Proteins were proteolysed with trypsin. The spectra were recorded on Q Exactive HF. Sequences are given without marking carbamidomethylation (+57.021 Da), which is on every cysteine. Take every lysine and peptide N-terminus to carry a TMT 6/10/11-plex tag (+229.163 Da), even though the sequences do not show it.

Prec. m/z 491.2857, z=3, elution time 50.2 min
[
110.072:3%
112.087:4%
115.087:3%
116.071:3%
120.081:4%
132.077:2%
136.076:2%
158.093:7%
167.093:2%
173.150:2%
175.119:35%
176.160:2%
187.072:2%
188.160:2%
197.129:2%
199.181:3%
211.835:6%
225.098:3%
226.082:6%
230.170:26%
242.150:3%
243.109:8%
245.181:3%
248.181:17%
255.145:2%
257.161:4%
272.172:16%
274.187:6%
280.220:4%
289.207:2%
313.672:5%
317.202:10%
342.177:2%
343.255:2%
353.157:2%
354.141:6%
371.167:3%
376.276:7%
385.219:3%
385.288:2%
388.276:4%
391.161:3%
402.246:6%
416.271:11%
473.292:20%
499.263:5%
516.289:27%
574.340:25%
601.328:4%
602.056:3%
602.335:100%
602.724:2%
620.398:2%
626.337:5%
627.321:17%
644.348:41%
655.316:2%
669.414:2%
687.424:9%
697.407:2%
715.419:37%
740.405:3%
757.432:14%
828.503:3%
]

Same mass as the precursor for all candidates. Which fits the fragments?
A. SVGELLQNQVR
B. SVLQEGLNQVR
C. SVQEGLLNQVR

A fits best. b and y ions matched in the spectrum: 12 for A, 6 for B and 6 for C.

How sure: 0.99
Marked peaks: 112.087 is R-NH3 immonium; 158.093 is y1-NH3; 175.119 is y1; 187.072 is internal GE; 230.170 is whole tag; 242.150 is internal LQ; 243.109 is internal QN; 257.161 is y2-NH3; 274.187 is y2; 289.207 is a1; 317.202 is b1; 342.177 is internal NQV; 371.167 is internal QNQ; 385.219 is y3-NH3; 388.276 is a2; 402.246 is y3; 416.271 is b2; 473.292 is b3; 499.263 is y4-NH3; 516.289 is y4; 574.340 is a4; 602.335 is b4; 627.321 is y5-NH3; 644.348 is y5; 687.424 is a5; 697.407 is b5-H2O; 715.419 is b5; 740.405 is y6-NH3; 757.432 is y6; 828.503 is b6